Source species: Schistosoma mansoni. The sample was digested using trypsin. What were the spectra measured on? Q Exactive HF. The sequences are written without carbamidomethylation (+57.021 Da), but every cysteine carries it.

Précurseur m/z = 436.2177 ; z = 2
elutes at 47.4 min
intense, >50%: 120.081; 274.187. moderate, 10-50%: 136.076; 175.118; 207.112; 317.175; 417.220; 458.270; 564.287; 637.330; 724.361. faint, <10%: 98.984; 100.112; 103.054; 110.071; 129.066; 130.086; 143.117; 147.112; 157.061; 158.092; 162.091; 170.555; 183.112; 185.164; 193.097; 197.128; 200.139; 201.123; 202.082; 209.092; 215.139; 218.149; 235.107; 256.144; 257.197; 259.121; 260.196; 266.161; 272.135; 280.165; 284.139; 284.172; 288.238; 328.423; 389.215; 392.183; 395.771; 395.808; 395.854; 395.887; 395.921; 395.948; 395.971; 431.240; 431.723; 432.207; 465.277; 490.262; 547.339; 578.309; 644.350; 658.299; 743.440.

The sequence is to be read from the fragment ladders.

The neutral mass of the precursor (m/z 436.2177, 2+) is 870.421 Da.

The y ions, taken from the C-terminus, build up from water plus a proton (19.018):
y1 175.118: +156.100 = R
y2 274.187: +99.069 = V
y3 389.215: +115.028 = D
y4 490.262: +101.047 = T
y5 637.330: +147.068 = F
y6 724.361: +87.031 = S
Last y -> MH+ (whole peptide): 147.07 = F

Matched to FSFTDVR, 870.424 Da calc.

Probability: 0.99
Peak labels: [(175.118, "y(1)"), (274.187, "y(2)"), (389.215, "y(3)"), (490.262, "y(4)"), (637.330, "y(5)"), (724.361, "y(6)"), (235.107, "b(2)"), (158.092, "y(1)-NH3"), (207.112, "a(2)"), (120.081, "F immonium")]